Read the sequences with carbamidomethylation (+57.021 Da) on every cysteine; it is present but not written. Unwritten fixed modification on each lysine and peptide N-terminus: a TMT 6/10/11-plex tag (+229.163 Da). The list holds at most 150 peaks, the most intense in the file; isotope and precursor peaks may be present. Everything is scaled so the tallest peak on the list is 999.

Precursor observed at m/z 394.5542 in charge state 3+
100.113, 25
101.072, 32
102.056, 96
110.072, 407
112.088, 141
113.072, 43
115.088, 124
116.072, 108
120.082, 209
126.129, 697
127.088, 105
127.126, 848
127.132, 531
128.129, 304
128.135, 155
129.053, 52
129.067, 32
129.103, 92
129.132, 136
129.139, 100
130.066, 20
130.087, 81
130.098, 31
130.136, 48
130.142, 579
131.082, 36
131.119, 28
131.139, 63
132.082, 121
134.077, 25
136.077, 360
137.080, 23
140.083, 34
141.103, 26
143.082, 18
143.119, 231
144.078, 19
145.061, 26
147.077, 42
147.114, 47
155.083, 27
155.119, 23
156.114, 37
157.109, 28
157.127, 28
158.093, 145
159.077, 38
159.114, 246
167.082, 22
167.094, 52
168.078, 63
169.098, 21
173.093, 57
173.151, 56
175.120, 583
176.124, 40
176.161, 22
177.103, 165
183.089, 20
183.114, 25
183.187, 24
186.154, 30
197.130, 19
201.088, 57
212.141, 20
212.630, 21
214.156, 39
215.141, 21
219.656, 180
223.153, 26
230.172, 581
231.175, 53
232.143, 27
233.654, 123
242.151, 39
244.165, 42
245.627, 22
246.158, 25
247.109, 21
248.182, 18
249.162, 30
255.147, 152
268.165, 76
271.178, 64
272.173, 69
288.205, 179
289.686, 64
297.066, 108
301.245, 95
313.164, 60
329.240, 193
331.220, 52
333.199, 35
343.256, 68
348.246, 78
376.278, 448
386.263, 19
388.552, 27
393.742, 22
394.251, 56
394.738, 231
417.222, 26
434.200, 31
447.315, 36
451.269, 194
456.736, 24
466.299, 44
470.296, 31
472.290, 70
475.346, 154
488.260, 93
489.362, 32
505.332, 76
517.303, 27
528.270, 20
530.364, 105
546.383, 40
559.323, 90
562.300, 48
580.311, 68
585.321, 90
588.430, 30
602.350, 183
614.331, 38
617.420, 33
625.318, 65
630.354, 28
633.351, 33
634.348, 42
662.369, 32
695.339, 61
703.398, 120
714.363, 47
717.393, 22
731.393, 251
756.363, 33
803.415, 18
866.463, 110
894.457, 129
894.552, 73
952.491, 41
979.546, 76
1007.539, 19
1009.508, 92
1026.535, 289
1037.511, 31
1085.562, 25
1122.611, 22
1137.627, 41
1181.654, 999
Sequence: TRDEYLR [very high]
Mods: only the fixed ones; Molecular formula: C48[13C]4H85N14[15N]O16; Mass error: +0.4 ppm; Protein: Thymidylate kinase (tmk, Q0KBC0); Residues: 165-171; Organism: Cupriavidus necator; Observed mass: 1180.641 Da; Residues the ladder does not order: none
What each peak is:
ion	m/z
imm(E)	102.06
imm(R-NH3)	112.09
tag reporter	126.13
tag reporter	127.13
tag reporter	127.13
tag reporter	128.13
tag reporter	128.14
tag reporter	129.13
tag reporter	129.14
tag reporter	130.14
tag reporter	130.14
tag reporter	131.14
imm(Y)	136.08
imm(Y) 13C	137.08
y1-H2O	157.11
y1-NH3	158.09
y1	175.12
y1 13C	176.12
whole tag	230.17
whole tag 13C	231.18
b2++	244.17
y2-NH3	271.18
y2	288.21
b1	331.22
p-H2O+++	388.55
y6-H2O++	417.22
y3	451.27
b2-NH3	470.30
y4-H2O	562.30
y4	580.31
b3-NH3	585.32
b3	602.35
y5	695.34
a4	703.40
b4-NH3	714.36
b4	731.39
a5	866.46
b5	894.46
a6	979.55
b6	1007.54
p	1181.65

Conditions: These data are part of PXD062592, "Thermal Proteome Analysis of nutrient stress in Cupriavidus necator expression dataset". Organism(s): Cupriavidus necator H16. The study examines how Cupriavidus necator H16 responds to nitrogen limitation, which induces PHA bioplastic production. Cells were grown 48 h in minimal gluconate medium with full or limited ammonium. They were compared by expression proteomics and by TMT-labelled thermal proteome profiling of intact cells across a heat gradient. The sample: strain: H16; material: cells. The protease here was trypsin. The measurements were made on Q Exactive. These are deconvoluted peaks, so an ion of higher charge, the precursor included, can appear at its 1+ m/z.